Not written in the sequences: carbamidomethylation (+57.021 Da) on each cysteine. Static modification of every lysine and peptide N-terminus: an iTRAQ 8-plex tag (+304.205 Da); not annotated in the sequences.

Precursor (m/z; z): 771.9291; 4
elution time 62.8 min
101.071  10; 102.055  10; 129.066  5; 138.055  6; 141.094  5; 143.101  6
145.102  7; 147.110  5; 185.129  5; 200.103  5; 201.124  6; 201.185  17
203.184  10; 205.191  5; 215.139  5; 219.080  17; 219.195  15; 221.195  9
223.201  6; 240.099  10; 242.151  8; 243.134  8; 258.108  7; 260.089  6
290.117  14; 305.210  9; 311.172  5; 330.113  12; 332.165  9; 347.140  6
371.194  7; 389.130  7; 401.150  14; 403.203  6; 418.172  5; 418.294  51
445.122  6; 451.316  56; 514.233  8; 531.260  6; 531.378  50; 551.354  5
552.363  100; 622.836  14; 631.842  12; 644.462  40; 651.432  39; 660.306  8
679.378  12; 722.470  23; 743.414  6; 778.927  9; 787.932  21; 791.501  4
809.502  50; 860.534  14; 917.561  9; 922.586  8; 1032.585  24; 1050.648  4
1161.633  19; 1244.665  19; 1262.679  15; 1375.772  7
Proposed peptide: LLLESGDETLQAM[Oxidation]ALEQISAVTK
How sure: 0.99
Elemental formula: C120[13C]14H230N32[15N]2O45S
Calculated mass: 3083.6885 Da
Matched intensity: 75%
Backbone bonds with an ion: 16 of 22
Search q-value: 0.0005
Neutral mass: 3083.687 Da
Fragment assignments: 101.071 [Imm-Q] | 102.055 [Imm-E] | 185.129 [internal-AL] | 200.103 [internal-QA] | 201.124 [internal-IS] | 215.139 [internal-TL] | 219.080 [internal-AM[Oxidation]] | 240.099 [internal-EQ-H2O] | 242.151 [internal-LQ] | 243.134 [internal-LE] | 258.108 [internal-EQ] | 260.089 [internal-SGD] | 290.117 [internal-AM[Oxidation]A] | 305.210 [whole tag] | 332.165 [internal-M[Oxidation]AL] | 347.140 [internal-QAM[Oxidation]] | 371.194 [internal-LEQ] | 389.130 [internal-ESGD] | 403.203 [internal-AM[Oxidation]AL] | 418.172 [internal-QAM[Oxidation]A] | 418.294 [b1] | 451.316 [y1] | 531.378 [b2] | 552.363 [y2] | 644.462 [b3] | 651.432 [y3] | 722.470 [y4] | 791.501 [y5-H2O] | 809.502 [y5] | 860.534 [b5] | 917.561 [b6] | 922.586 [y6] | 1032.585 [b7] | 1050.648 [y7] | 1161.633 [b8] | 1244.665 [b9-H2O] | 1262.679 [b9] | 1375.772 [b10]

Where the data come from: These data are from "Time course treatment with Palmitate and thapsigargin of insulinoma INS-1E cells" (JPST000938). This one is from Rattus rattus. The sample: material: INS-1E insulinoma cells; strain: INS-1E. Cleavage enzyme: trypsin. Mass spectrometer LTQ Orbitrap Velos, fragmentation HCD.